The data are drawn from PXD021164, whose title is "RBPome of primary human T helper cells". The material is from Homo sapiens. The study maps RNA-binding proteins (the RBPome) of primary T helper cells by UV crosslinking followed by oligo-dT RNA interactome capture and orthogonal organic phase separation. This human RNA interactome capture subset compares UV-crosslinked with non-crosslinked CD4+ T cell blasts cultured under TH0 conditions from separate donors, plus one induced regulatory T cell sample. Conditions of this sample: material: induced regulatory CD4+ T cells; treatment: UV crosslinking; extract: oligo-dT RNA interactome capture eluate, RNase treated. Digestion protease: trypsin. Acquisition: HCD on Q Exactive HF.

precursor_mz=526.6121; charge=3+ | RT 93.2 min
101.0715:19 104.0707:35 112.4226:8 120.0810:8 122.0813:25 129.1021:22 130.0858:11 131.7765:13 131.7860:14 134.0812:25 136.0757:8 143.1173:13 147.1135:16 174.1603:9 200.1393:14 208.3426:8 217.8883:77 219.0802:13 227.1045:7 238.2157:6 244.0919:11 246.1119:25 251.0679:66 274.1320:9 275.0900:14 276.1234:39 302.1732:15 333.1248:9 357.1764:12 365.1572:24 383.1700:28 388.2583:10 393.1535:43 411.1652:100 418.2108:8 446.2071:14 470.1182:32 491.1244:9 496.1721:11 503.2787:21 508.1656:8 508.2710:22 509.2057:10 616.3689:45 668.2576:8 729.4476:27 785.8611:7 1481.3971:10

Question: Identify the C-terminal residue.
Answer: Residue: lysine (K).

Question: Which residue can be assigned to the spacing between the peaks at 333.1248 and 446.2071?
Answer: Observed difference: 113.0823. Matching residue: leucine or isoleucine (L/I). Residue mass: 113.0841.

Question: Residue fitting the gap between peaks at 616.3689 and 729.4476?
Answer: The spacing comes out at 113.0787. That corresponds to leucine or isoleucine (L/I), residue mass 113.0841.

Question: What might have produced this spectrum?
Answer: M[Oxidation]ANITSSQILDQLK (99%)

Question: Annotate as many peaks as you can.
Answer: 147.1135: y1; 388.2583: y3; 503.2787: y4; 616.3689: y5; 729.4476: y6; 219.0802: b2; 333.1248: b3; 446.2071: b4; 129.1021: y1-H2O; 130.0858: y1-NH3; 418.2108: a4; 101.0715: imm Q

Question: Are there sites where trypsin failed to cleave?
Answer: No missed cleavages.

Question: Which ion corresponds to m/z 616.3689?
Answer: That peak, m/z 616.3689, is y5: the last 5 residues (LDQLK), charge 1+.

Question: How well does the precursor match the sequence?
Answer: Expected m/z 526.6116; deviation +0.9 ppm.

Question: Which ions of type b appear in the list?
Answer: b2, b3 and b4.